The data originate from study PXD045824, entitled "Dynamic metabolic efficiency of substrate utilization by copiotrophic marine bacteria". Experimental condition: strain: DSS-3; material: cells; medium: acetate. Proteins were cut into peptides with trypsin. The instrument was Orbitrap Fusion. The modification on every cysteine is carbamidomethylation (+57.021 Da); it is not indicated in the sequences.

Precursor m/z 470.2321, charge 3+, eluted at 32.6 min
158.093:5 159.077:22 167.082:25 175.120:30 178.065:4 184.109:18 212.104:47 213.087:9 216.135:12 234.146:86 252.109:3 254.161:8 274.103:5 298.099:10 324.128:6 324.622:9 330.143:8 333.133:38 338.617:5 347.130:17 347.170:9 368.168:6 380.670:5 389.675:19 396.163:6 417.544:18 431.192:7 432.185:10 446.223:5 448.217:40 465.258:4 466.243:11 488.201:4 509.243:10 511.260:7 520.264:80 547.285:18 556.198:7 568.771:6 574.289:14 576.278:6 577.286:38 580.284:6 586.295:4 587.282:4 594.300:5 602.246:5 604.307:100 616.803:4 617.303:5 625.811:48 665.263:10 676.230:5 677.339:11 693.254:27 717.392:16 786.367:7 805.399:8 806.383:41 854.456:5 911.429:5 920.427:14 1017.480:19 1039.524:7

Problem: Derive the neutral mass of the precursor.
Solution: 1407.674 Da, where the mass equals 3 times (m/z − 1.00728).

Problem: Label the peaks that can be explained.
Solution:
- y2, 234.146
- y4, 446.223
- y6, 574.289
- y8, 786.367
- y10, 1039.524
- y10++, 520.264
- y11++, 577.286
- y12++, 625.811
- y12+++, 417.544
- b2, 159.077
- y2-H2O, 216.135
- y10-H2O++, 511.260
- y11-NH3++, 568.771
- y12-H2O++, 616.803
- y12-NH3++, 617.303
- internal-PNPR, 465.258
- internal-PRPD, 466.243
- internal-PRPDAG, 594.300
- internal-PNPRPD, 677.339

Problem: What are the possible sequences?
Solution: SAPNPRPDAGPDSK
Estimated confidence: near certain
Runners-up: none
Looks chimeric with: GSNHCHIGVTGDR/3 at m/z 470.55, with y1 175.120, y3 347.170, b4 396.163, y4 448.217, y5 547.285, b5 556.198, y6 604.307, b6 693.254, y7 717.392, y8 854.456